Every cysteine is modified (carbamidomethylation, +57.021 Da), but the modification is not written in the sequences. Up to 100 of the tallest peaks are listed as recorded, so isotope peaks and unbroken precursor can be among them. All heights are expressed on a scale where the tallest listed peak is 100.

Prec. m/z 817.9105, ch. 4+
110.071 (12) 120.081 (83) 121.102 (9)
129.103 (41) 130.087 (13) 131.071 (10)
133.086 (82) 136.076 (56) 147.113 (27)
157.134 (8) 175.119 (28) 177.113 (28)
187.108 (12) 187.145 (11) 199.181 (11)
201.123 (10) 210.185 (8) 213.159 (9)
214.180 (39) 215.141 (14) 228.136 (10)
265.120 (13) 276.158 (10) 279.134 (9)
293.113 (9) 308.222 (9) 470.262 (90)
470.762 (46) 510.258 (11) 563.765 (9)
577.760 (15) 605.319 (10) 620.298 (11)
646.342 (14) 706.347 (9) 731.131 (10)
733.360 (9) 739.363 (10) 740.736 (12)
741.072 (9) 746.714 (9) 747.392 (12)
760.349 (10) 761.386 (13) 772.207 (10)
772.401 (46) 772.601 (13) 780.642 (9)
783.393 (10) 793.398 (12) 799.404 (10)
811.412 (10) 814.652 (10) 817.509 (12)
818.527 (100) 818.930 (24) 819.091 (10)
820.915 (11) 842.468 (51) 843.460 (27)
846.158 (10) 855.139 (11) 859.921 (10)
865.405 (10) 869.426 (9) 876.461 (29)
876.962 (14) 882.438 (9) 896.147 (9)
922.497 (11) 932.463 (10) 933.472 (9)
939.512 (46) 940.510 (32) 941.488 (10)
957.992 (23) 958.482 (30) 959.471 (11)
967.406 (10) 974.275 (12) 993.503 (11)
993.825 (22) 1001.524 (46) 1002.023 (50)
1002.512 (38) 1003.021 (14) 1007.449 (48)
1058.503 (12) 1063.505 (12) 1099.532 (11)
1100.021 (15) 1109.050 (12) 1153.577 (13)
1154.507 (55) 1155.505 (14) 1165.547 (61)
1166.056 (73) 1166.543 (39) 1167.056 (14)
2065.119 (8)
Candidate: YEGGRELSDFISYLQREATNPPVIQEEK
Estimated probability: 0.99
Modifications: none; Monoisotopic mass: 3267.6048 Da; Error: +2.5 ppm; Intensity explained: 49%; Organism: Homo sapiens
Fragment matches: 147.113 = y1 +K | 276.158 = y2 +E | 646.342 = y5 +IQE | 842.468 = y7 +PV | 939.512 = y8 +P | 470.262 = y8++ | 876.461 = y15++ | 957.992 = y16++ +Y | 1001.524 = y17++ +S | 293.113 = b2 +YE | 1007.449 = b9 | 1154.507 = b10 +F | 577.760 = b10++ | 739.363 = b19+++ | 1165.547 = b20++ +N | 129.103 = y1-H2O | 130.087 = y1-NH3 | 922.497 = y8-NH3 | 747.392 = y13-NH3++ | 811.412 = y14-NH3++ | 1099.532 = b19-H2O++ | 265.120 = a2 | 201.123 = internal-LS | 213.159 = internal-VI | 120.081 = imm(F) | 136.076 = imm(Y) | 470.762 = y8++ iso1 | 876.962 = y15++ iso1 | 940.510 = y8 iso1 | 1002.023 = y17++ iso1 | 1155.505 = b10 iso1 | 1166.056 = b20++ iso1

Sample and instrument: Sample organism: Homo sapiens. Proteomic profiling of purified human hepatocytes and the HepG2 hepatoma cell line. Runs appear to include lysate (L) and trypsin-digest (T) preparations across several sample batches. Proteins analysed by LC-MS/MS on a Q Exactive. The sample: method: Q Exactive, LC-MS/MS. Enzyme: trypsin. Fragmentation was done with HCD.